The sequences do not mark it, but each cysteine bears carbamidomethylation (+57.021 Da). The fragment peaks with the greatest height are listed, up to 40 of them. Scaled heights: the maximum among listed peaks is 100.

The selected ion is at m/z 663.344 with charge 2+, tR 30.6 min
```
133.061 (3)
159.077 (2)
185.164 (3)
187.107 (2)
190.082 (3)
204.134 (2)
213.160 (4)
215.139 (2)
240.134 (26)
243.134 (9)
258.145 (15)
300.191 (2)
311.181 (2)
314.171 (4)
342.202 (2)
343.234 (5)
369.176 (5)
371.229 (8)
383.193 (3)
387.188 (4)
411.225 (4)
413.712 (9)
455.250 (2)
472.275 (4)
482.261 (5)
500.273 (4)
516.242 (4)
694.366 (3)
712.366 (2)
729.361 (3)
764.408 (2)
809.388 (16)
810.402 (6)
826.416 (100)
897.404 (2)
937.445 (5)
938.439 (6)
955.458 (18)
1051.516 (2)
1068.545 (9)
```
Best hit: ASVLEPGRPASAGN 99%
Explained intensity: 88%; Species: Homo sapiens; Measured neutral mass: 1324.673 Da; Residues whose order the peaks leave open: A1-S2, G7-R8, P9-A12
Identified fragments:
| m/z | ion |
|---|---|
| 133.061 | y(1) |
| 190.082 | y(2) |
| 516.242 | y(6) |
| 729.361 | y(8) |
| 826.416 | y(9) |
| 413.712 | y(9)^2 |
| 955.458 | y(10) |
| 1068.545 | y(11) |
| 159.077 | b(2) |
| 258.145 | b(3) |
| 371.229 | b(4) |
| 500.273 | b(5) |
| 809.388 | y(9)-NH3 |
| 937.445 | y(10)-H2O |
| 938.439 | y(10)-NH3 |
| 1051.516 | y(11)-NH3 |
| 240.134 | b(3)-H2O |
| 482.261 | b(5)-H2O |
| 343.234 | a(4) |
| 472.275 | a(5) |
| 185.164 | int VL-CO |
| 187.107 | int SV |
| 213.160 | int VL |
| 215.139 | int LE-CO |
| 243.134 | int LE |
| 300.191 | int SVL |
| 311.181 | int PGR |
| 342.202 | int VLE |

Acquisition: Source organism: Homo sapiens. Fragment ions were generated by HCD.